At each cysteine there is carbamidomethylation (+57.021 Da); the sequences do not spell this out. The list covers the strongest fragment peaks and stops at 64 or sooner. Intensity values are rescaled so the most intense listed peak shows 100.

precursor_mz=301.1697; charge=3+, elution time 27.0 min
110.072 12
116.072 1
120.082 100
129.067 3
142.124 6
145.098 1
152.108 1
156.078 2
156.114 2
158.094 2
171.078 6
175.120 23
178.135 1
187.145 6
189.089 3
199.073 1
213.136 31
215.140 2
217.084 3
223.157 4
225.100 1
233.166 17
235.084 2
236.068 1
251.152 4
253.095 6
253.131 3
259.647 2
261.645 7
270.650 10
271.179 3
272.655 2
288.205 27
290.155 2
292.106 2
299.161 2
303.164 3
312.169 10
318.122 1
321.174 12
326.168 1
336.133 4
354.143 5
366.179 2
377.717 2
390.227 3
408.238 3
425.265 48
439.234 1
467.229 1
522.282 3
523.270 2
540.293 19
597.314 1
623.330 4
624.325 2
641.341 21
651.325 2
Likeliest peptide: FITDHIR [confident, 99%]
Formula: C41H64N12O11; Theoretical neutral mass: 900.4818 Da; Error: +6.1 ppm; Share of listed intensity explained: 88%; Cleavages seen: 6 of 6; Residues whose order the peaks leave open: none
Ion assignments:
| m/z | ion |
|---|---|
| 175.120 | y1 |
| 288.205 | y2 |
| 425.265 | y3 |
| 213.136 | y3^2 |
| 540.293 | y4 |
| 270.650 | y4^2 |
| 641.341 | y5 |
| 321.174 | y5^2 |
| 377.717 | y6^2 |
| 158.094 | y1-17 |
| 271.179 | y2-17 |
| 408.238 | y3-17 |
| 522.282 | y4-18 |
| 523.270 | y4-17 |
| 261.645 | y4-18^2 |
| 623.330 | y5-18 |
| 312.169 | y5-18^2 |
| 233.166 | a2 |
| 187.145 | internal-IT-28 |
| 189.089 | internal-TD-28 |
| 199.073 | internal-TD-18 |
| 215.140 | internal-IT |
| 217.084 | internal-TD |
| 223.157 | internal-HI-28 |
| 225.100 | internal-DH-28 |
| 251.152 | internal-HI |
| 253.095 | internal-DH |
| 336.133 | internal-TDH-18 |
| 354.143 | internal-TDH |
| 366.179 | internal-DHI |
| 467.229 | internal-ITDH |
| 110.072 | H immonium |
| 120.082 | F immonium |

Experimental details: Sample from Homo sapiens. Fragmentation: HCD.